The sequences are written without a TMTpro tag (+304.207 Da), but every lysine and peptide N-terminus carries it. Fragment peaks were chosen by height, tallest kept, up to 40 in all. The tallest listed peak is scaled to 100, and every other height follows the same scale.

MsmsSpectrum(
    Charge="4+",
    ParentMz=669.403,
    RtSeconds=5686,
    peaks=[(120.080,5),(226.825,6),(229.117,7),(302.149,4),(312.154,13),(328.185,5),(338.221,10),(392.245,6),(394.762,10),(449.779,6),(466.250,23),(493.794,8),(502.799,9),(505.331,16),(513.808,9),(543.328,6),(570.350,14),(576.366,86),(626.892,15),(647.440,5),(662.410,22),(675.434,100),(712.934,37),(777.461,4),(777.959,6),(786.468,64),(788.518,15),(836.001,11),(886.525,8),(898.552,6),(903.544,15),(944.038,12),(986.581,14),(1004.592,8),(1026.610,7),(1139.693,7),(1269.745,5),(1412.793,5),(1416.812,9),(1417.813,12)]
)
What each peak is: 120.080 Imm-F, 229.117 int(LD), 328.185 int(VLD), 392.245 b1, 449.779 y5 2+, 466.250 y4, 505.331 b2, 513.808 y6 2+, 570.350 y7 2+, 576.366 b3, 626.892 y8 2+, 647.440 a4, 662.410 y9 2+, 675.434 b4, 712.934 y10 2+, 777.461 y11-H2O 2+, 777.959 y11-NH3 2+, 786.468 y11 2+, 788.518 b5, 836.001 y12 2+, 886.525 y13 2+, 898.552 y5, 903.544 b6, 944.038 y14 2+, 986.581 b7-H2O, 1004.592 b7, 1026.610 y6, 1139.693 y7
Best match: SLAVLDTVFTALLQKPHGR 99%
Explained intensity: 85%
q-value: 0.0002
Observed mass: 2673.583 Da

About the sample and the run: Proteins were proteolysed with trypsin. The mass spectrometer was Orbitrap Fusion Lumos.